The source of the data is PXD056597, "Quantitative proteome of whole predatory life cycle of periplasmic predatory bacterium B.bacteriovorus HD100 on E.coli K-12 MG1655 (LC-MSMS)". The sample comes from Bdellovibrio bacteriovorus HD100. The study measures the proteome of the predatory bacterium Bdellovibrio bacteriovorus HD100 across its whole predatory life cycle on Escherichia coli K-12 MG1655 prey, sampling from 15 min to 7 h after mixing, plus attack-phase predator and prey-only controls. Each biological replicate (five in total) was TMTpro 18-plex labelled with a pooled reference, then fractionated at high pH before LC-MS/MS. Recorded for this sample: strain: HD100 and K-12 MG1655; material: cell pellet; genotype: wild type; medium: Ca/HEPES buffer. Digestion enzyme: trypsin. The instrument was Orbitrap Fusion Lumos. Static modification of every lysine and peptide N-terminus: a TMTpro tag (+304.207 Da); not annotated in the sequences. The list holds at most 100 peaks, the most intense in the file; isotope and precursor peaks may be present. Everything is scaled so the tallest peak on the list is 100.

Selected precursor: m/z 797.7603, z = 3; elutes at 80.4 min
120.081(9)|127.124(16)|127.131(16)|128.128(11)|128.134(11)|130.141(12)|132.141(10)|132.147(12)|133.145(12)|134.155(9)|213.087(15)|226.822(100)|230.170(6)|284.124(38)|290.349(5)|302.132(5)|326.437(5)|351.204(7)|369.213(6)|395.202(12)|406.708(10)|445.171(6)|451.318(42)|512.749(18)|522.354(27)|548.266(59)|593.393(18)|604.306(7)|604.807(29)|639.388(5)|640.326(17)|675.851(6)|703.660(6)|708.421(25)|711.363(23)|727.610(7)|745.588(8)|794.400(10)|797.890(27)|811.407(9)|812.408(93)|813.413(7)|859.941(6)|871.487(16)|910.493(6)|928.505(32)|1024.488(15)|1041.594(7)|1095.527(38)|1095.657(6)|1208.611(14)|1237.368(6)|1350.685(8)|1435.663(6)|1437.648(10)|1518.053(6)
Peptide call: YNETPDALAALGYDAAK, firm
PTMs: only the fixed ones; Formula: C95[13C]14H169N21[15N]4O34; Mass error: -1.0 ppm; Intensity explained: 57%; Bond coverage: 12 of 16; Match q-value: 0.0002; Source protein: Branched-chain amino acid ABC transporter, amino acid-binding protein (Bd3385, Q6MHZ9); Species: Bdellovibrio bacteriovorus
Peak identities:
y1: 451.318
y2: 522.354
y3: 593.393
y4: 708.421
y5: 871.487
y6: 928.505
y7: 1041.594
b3: 711.363
b4: 812.408
b6: 1024.488
b7: 1095.527
b8: 1208.611
b10: 1350.685
y6-18: 910.493
b4-18: 794.400
int(PD): 213.087
int(PDA): 284.124
reporter: 127.124
reporter: 127.131
reporter: 128.128
reporter: 128.134
reporter: 130.141
reporter: 132.141
reporter: 132.147
reporter: 133.145
reporter: 134.155
b4 isotope: 813.413